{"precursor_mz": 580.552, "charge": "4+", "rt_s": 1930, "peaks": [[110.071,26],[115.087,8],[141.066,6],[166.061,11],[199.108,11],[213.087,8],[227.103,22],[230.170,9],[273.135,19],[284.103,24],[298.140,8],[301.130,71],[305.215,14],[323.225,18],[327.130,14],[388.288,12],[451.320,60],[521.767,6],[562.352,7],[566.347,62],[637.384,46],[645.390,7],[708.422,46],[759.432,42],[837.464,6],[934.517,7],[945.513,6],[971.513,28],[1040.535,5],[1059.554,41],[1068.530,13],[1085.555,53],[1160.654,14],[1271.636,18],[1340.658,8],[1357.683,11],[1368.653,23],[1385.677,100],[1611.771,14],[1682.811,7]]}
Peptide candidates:
* YHPDK(tmtpro)NPDNPEAADK(tmtpro) (prob. 99%)
PTMs: a TMTpro tag on K5 and a TMTpro tag on K15 | Calculated mass: 2318.1788 Da | Matched intensity: 79% | Order not shown by the fragments: Y1-H2, P3-K5, P7-D8
Peak identities: 1385.68 -> b9; 301.13 -> b2; 566.35 -> y2; 451.32 -> y1; 637.38 -> y3; 708.42 -> y4; 759.43 -> internal-PDK(tmtpro)N; 1059.55 -> b6; 971.51 -> internal-PDK(tmtpro)NPD; 110.07 -> immonium H; 1368.65 -> b9-NH3; 227.10 -> internal-PE; 273.14 -> a2; 1271.64 -> b8; 1611.77 -> b11; 327.13 -> internal-NPD; 305.22 -> intact tag; 1357.68 -> a9; 199.11 -> internal-PE-CO; 298.14 -> internal-PEA; 213.09 -> internal-PD; 645.39 -> internal-PDK(tmtpro); 1682.81 -> b12; 934.52 -> y6; 945.51 -> b5; 521.77 -> b6-NH3²⁺; 837.46 -> y5

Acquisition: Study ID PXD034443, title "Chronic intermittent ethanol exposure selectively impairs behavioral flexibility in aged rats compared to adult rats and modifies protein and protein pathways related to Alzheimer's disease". Origin (species): Rattus norvegicus. Recorded for this sample: material: hippocampus; time: young adult (8 weeks old at start); tmt mix: ethanol gavage and water gavage rats; fraction: 1. Digestion of the proteins employed trypsin. Spectra from Q Exactive HF.